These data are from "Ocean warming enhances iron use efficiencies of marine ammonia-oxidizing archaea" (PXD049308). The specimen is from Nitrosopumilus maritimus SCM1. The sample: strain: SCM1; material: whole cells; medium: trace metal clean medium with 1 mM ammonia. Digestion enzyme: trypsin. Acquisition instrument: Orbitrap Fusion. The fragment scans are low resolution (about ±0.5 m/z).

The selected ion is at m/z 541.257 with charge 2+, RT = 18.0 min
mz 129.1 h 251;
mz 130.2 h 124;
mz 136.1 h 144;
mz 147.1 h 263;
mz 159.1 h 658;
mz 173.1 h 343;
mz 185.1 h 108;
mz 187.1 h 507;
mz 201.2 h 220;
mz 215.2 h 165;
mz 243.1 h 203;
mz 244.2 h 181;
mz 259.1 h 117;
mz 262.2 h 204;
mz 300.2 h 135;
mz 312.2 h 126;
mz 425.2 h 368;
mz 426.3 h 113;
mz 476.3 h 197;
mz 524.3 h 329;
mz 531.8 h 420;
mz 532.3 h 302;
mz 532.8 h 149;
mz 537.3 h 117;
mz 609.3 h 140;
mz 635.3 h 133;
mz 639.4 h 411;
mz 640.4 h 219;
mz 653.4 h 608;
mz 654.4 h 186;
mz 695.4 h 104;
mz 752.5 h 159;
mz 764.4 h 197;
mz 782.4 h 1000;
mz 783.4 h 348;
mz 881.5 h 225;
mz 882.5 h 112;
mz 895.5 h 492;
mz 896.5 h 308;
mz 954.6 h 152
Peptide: DALEEVYDK
Confidence: 0.99
Could also be: none
PTMs: none
Chemical formula: C47H72N10O19
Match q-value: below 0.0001
Protein: Aminotransferase (Nmar_0546, A9A229)
Measured neutral mass: 1080.499 Da
Identified fragments: 129.1 -> y1-H2O | 136.1 -> immonium Y | 147.1 -> y1 | 159.1 -> a2 | 187.1 -> b2 | 262.2 -> y2 | 300.2 -> b3 | 425.2 -> y3 | 426.3 -> y3 isotope | 524.3 -> y4 | 531.8 -> precursor-H2O 2+ | 635.3 -> y5-H2O | 639.4 -> b6-H2O | 640.4 -> b6-H2O isotope | 653.4 -> y5 | 654.4 -> y5 isotope | 764.4 -> y6-H2O | 782.4 -> y6 | 783.4 -> y6 isotope | 895.5 -> y7 | 896.5 -> y7 isotope